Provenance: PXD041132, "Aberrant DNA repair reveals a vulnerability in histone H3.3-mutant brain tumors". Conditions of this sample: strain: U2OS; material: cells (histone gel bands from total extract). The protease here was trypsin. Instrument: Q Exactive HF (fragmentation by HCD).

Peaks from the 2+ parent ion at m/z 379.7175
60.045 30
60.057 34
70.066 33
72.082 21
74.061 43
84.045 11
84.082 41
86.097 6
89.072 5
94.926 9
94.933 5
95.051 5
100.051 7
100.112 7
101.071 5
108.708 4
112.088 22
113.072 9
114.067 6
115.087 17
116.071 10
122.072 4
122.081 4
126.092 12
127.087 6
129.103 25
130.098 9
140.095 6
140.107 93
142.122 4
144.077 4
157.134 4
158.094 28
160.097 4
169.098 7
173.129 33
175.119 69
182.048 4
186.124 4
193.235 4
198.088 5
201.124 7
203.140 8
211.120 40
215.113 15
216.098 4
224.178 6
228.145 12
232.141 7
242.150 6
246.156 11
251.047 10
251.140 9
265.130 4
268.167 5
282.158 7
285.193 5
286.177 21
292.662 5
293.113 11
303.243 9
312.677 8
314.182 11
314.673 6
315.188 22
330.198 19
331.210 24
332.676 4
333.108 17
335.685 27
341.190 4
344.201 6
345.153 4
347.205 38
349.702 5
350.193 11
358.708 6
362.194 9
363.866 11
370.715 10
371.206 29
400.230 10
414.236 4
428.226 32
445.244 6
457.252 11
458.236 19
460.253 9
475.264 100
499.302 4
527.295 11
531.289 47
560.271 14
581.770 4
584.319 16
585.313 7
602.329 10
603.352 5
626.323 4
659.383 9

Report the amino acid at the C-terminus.
R = arginine.

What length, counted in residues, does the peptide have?
A total of 7 residues.

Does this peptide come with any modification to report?
No, none to report.

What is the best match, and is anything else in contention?
1. ARAEVGR (confidence 98%)

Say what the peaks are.
72.082 imm. V, 84.045 imm. E-H2O, 112.088 imm. R-NH3, 158.094 y1-NH3, 175.119 y1, 211.120 b2-NH3, 215.113 y2-NH3, 228.145 b2, 232.141 y2, 282.158 b3-NH3, 292.662 b6^2, 314.182 y3-NH3, 331.210 y3, 335.685 y6-NH3^2, 344.201 y6^2, 370.715 parent-H2O^2, 371.206 parent-NH3^2, 400.230 a4, 428.226 b4, 460.253 y4, 499.302 a5, 527.295 b5, 531.289 y5, 584.319 b6

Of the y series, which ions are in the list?
y1, y2, y3, y4, y5 and y6.

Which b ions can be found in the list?
b2, b4, b5 and b6.